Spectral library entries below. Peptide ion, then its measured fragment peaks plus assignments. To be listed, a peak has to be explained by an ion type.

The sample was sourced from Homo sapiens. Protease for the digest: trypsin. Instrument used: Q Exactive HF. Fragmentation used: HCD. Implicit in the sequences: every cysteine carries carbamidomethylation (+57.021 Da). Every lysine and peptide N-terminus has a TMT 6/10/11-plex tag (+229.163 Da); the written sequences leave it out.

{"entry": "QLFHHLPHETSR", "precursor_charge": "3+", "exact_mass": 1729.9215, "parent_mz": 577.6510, "data": {"110.072": [1000, "immonium H"], "230.170": [778, "whole tag"], "726.352": [255, "y6"], "618.382": [248, "b3"], "471.313": [192, "b2"], "755.440": [165, "b4"], "175.119": [137, "y1"], "358.228": [119, "b1"], "727.445": [94, "a4"], "590.387": [52, "a3"], "363.199": [47, "y3"], "120.081": [45, "immonium F"], "839.437": [45, "y7"], "629.300": [43, "y5"], "158.092": [40, "y1-NH3"], "492.242": [37, "y4"], "443.317": [35, "a2"], "364.161": [34, "int(PHE)"]}}
Reliability: 0.99

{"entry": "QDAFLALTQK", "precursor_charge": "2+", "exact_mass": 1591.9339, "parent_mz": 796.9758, "data": {"230.170": [1000, "whole tag"], "376.276": [607, "y1"], "473.256": [281, "b2"], "691.361": [234, "b4"], "875.483": [183, "b6"], "804.446": [180, "b5"], "120.081": [162, "immonium F"], "544.293": [159, "b3"], "605.383": [113, "y3"], "358.229": [86, "b1"], "789.504": [81, "y5"], "663.366": [77, "a4"], "504.334": [73, "y2"], "718.469": [68, "y4"], "330.233": [67, "a1"], "1120.695": [51, "y8"], "988.569": [48, "b7"], "776.451": [38, "a5"], "902.587": [34, "y6"], "516.298": [34, "a3"], "487.309": [32, "y2-NH3"], "1049.661": [32, "y7"], "185.128": [32, "int(LA)"], "157.133": [23, "int(LA-CO)"], "1089.620": [21, "b8"]}}
Reliability: 0.99